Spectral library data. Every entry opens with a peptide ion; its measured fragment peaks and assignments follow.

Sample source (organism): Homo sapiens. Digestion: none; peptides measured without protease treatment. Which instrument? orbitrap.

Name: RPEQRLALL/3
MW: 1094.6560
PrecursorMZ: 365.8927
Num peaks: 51
110.071 2
112.087 2 imm R-NH3
120.081 2
129.102 2
132.102 23 y1
157.108 3
157.133 1
173.128 7
201.124 2
203.080 2
223.126 2
229.165 2
245.186 1 y2
254.161 4 b2
304.662 2
305.176 1
347.147 1
381.721 1 b6-H2O++
382.213 3 b6-NH3++
383.204 5 b3
390.236 8
417.241 2 b7-H2O++
425.754 3
441.293 1
459.785 1
511.261 4 b4
528.287 3
554.377 2
608.315 1
613.294 1
639.368 7 a5
650.336 14 b5-NH3
667.363 49 b5
667.388 3
683.422 1
695.383 2 internal PEQRLA
752.452 14 a6
763.422 3 b6-NH3
764.438 3
780.444 18 b6
780.475 8
792.437 5
806.461 9
807.499 2
823.489 72 a7
834.458 6 b7-NH3
851.484 70 b7
877.528 2
919.546 15
936.573 100 a8
964.567 10 b8
Probability correct: 0.99

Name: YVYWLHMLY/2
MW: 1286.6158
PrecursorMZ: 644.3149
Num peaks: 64
110.071 27 imm H
119.049 3
120.081 6
129.102 12
136.076 100 imm Y
155.082 2
159.092 5 imm W
166.061 2
169.097 2
182.081 4 y1
190.123 3
191.082 4
193.109 4
203.080 5
217.137 2
223.155 3 internal LH-CO
226.118 2
226.155 3
227.034 4
235.144 50 a2
241.112 2 internal HM-CO
245.132 2 b2-H2O
251.151 8 internal LH
259.122 2
263.139 10 b2
269.107 12 internal HM
322.155 4 internal YW-CO
329.102 4
350.150 7 internal YW
364.181 5
382.191 12 internal LHM
394.311 3
395.314 10
410.185 2
412.321 7
426.202 2 b3
430.331 4
431.335 14
437.229 10 internal WLH
448.342 2
455.218 2
459.329 2
463.234 2 internal YWL
465.224 2
476.337 4
477.340 18
545.254 2 y4-H2O
561.371 2
562.376 13
563.262 4 y4
568.269 2 internal WLHM
572.298 6
580.386 21
598.396 8
600.291 10 internal YWLH
616.357 3
655.337 4
699.364 2
703.339 2
731.333 5
825.641 23
862.427 2 b6
1179.630 2
1179.728 3
Probability correct: 0.95

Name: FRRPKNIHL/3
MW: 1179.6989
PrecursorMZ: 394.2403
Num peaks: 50
110.071 21 imm H
112.087 1 imm R-NH3
120.081 11 imm F
129.102 4
132.102 4 y1
136.062 2
136.076 1
156.077 2
166.086 2
184.073 2
190.097 1
203.081 2
226.155 1
230.643 2 b3++
241.184 1
253.144 1
253.155 1
268.177 2
269.161 2 y2
287.150 2 b2-NH3
329.859 1
377.727 1
380.722 2
382.719 1
415.233 1
466.286 1
494.284 2
506.275 4
653.343 4
685.425 1 b5
771.473 4 a6
781.439 2
782.442 4 b6-NH3
787.364 2
799.467 11 b6
867.533 8
874.478 6
884.509 2
884.555 25 a7
891.509 1
912.549 4 b7
959.568 3
976.593 4
1004.590 16
1021.615 100 a8
1030.651 1
1032.586 4 b8-NH3
1049.611 15 b8
1067.621 7
1179.582 1
Probability correct: 0.99

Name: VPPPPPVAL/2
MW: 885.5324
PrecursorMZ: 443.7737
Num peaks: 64
110.071 4
111.044 2
120.081 10
126.055 9
129.102 7
132.102 49 y1
133.086 8
136.076 10
157.134 6
159.092 2
167.118 5 internal PP-CO
169.097 2
169.134 18 a2
171.113 2 internal VA
182.123 7
183.149 2
185.129 2 y2-H2O
195.113 16 internal PP
197.128 15 b2
202.070 2
203.139 25 y2
223.108 3
227.033 2
230.650 3
259.123 2
266.187 5 a3
268.166 3 internal PVA
289.629 3
292.166 3 internal PPP
306.158 2
361.224 2
363.239 14 a4
365.218 12 internal PPVA
387.689 3
389.219 4 internal PPPP
391.234 66 b4
399.260 2 y4
405.154 4
434.276 3
441.192 2
460.292 22 a5
462.272 13 internal PPPVA
464.287 2
488.287 100 b5
496.313 9 y5
531.329 5
557.346 7 a6
559.323 12 internal PPPPVA
561.340 4
578.251 9
585.339 26 b6
587.355 22
593.365 7 y6
626.400 2
628.382 4
656.376 6
656.415 3 a7
677.319 7
684.408 6 b7
690.417 2 y7
697.414 4
723.450 2
755.442 4 b8
774.372 5
Probability correct: 0.99

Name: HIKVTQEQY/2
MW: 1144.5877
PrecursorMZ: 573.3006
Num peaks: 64
110.071 100 imm H
115.087 4
129.102 17
136.076 21 imm Y
138.066 6
165.055 3
167.093 10
177.102 4
182.081 10 y1
195.088 76
203.080 7
205.097 8
212.103 4
213.087 4
215.139 4
223.155 26 a2
227.032 4
230.114 6
239.154 6
240.098 4
241.082 5
247.108 7
251.151 19 b2
257.124 4
258.109 4
292.130 12 y2-H2O
293.100 8
293.113 16 y2-NH3
304.166 4
305.808 7
311.145 10
314.161 4
324.146 39
336.695 5
340.821 9
342.156 45
379.245 4 b3
413.230 13
418.735 4 b7++
427.247 4
441.224 19
460.303 8 b4-H2O
466.157 7
467.160 22
478.314 4 b4
490.277 7
510.247 4
528.256 4
555.265 15
589.344 8
639.191 4
672.382 3
690.390 10 b6-NH3
728.633 10
764.655 5
791.441 6
808.467 5 a7
818.452 7 b7-H2O
836.462 4 b7
1102.587 12
1110.560 7
1127.585 17
1144.613 22
1179.604 4
Probability correct: 0.99

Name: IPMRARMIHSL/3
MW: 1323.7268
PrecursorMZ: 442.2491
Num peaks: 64
110.071 52 imm H
118.086 3
120.081 6
123.117 10
127.087 3
132.102 19 y1
133.086 6
136.076 5
141.102 7
155.118 3
169.097 5
173.128 7
201.106 3
201.123 3 y2-H2O
216.123 26
219.134 11 y2
225.098 3 internal HS
227.033 4
257.197 7
284.185 5
309.155 4
338.182 4 y3-H2O
356.193 3 y3
392.877 3
403.207 5
428.245 3
467.348 4
506.271 3
585.374 14
589.312 4
598.317 4
606.830 3
668.447 6
678.347 4
699.408 10
716.323 13
725.423 15 b6
726.354 4
811.441 18
815.406 7
828.458 17
839.437 19 b7-NH3
856.464 12 b7
924.528 5
941.553 34 a8
948.502 12
952.522 6 b8-NH3
965.527 47
969.548 25 b8
976.495 8
993.522 17
1052.562 5
1063.536 5
1078.612 72 a9
1080.555 13
1098.567 33
1106.606 21 b9
1114.598 5 y9
1165.643 10 a10
1175.613 4
1179.515 4
1193.640 32 b10
1194.623 7 y10-NH3
1211.649 100 y10
Probability correct: 0.99